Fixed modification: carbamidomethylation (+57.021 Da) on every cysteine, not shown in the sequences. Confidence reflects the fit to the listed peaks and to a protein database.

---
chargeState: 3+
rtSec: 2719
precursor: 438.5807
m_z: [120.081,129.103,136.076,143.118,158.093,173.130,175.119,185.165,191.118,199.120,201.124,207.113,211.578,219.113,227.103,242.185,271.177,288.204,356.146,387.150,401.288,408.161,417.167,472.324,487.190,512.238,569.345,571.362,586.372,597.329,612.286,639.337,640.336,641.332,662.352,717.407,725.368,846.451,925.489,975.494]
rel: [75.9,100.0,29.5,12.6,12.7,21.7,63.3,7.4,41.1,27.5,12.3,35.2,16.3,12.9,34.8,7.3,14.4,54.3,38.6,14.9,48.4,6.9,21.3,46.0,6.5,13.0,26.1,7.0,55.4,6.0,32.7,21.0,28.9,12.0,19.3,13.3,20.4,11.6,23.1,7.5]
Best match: LKPEEMNALLR
ID confidence: near certain
PTMs: none | Theoretical neutral mass: 1312.7173 Da | Intensity explained: 39% | Cleavages seen: 9 of 10 | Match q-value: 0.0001 | Protein: DNA mismatch repair protein MutL (mutL, Q579M7) | Location: 580-590
Fragment ions:
158.093	y1-NH3
175.119	y1
242.185	b2
271.177	y2-NH3
288.204	y2
356.146	int PEE
401.288	y3
472.324	y4
487.190	int PEEM
569.345	y5-NH3
586.372	y5
597.329	b5
717.407	y6
846.451	y7
975.494	y8

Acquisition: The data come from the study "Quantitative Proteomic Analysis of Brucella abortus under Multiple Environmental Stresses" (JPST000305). Species of origin: Brucella abortus. The sample: strain: 104-M; material: cells. Enzyme: trypsin. Instrument used: Q Exactive.